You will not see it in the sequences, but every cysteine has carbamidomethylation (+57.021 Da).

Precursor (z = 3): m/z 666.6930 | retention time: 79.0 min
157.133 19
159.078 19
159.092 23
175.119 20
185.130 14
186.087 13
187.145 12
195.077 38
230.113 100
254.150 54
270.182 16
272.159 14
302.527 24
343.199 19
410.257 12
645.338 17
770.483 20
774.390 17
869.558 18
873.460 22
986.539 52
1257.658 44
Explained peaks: 230.113: b2 | 986.539: y8 | 1257.658: y11 | 873.460: y7 | 175.119: y1 | 343.199: b3 | 774.390: y6 | 645.338: y5 | 270.182: int. IGV
Interpretation: TQIGVLEDGVLVEHYVAR
Certainty: very likely, 90%
Bond coverage: 8 of 17
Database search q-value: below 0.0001

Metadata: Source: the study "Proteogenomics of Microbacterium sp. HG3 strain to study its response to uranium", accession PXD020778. Organism: Microbacterium sp. Conditions of this sample: strain: HG3. Digestion: trypsin. The instrument was Q Exactive HF.